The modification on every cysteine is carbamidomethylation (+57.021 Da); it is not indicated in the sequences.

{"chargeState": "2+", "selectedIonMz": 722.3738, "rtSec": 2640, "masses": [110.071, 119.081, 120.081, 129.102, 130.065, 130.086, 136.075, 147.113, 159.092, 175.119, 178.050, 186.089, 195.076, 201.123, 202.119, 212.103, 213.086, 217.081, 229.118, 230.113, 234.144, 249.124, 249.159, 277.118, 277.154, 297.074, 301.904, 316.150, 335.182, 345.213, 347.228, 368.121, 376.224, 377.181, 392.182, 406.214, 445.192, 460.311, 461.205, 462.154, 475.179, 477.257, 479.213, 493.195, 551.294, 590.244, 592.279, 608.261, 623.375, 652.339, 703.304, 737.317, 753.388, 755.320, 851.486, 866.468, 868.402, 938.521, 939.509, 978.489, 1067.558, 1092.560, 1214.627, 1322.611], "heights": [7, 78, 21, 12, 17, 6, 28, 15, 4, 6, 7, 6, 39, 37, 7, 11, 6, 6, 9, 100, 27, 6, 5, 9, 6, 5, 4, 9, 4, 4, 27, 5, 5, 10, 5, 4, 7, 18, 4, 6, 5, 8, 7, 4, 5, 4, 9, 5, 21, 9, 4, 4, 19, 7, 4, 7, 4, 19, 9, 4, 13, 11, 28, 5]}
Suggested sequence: TQFESEVYILSK, 0.99
PTMs: none | Chemical formula: C66H102N14O22 | Intensity explained: 60% | Cleavage: one end was not made by the enzyme
Assignments: 230.113 b2; 201.123 LS internal; 136.075 imm Y; 1214.627 y10; 234.144 y2; 347.228 y3; 623.375 y5; 120.081 imm F; 938.521 y8; 460.311 y4; 147.113 y1; 1067.558 y9; 129.102 y1-H2O; 212.103 b2-H2O; 377.181 b3; 316.150 SEV internal; 229.118 EV internal; 277.118 FE internal; 202.119 a2; 479.213 SEVY internal; 445.192 ESEV internal; 130.086 y1-NH3; 249.124 FE-CO internal; 277.154 YI internal; 213.086 b2-NH3; 217.081 ES internal; 249.159 YI-CO internal; 376.224 VYI internal; 392.182 EVY internal; 851.486 y7; 493.195 FESE internal

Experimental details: The enzyme used for digestion was trypsin. Mass spectrometer Q Exactive, fragmentation HCD.